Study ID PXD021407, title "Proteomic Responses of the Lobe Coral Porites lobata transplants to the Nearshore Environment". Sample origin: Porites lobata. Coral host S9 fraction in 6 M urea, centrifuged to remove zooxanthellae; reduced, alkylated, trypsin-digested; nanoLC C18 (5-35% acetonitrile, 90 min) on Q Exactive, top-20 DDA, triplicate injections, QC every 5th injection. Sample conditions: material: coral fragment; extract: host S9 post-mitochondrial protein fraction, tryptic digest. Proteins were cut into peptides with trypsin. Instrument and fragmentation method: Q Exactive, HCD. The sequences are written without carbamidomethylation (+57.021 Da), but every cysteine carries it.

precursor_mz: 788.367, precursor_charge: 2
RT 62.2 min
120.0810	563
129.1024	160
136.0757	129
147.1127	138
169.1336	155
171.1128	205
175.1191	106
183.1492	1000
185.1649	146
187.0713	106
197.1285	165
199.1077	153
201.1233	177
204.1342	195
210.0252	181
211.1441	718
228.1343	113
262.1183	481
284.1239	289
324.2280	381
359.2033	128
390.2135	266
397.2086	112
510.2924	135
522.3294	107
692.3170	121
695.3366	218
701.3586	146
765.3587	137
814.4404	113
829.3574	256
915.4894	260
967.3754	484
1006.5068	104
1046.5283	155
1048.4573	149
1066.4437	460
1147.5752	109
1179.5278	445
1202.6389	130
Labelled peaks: 147.1127 [y1]; 204.1342 [y2]; 390.2135 [y3]; 692.3170 [y6]; 967.3754 [y8]; 1066.4437 [y9]; 1179.5278 [y10]; 695.3366 [y12^2+]; 187.0713 [b2]; 284.1239 [b3]; 397.2086 [b4]; 510.2924 [b5]; 129.1024 [y1-18]; 324.2280 [int(PIL)]
Peptide: GEPILVCDNGMWGK
Reliability: 99%
Next best: none
Elemental formula: C68H106N18O21S2; Matched intensity: 37%; Bond coverage: 9 of 13; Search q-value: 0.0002; Precursor neutral mass: 1574.719 Da; Order not shown by the fragments: G1-E2, C7-D8, N9-M11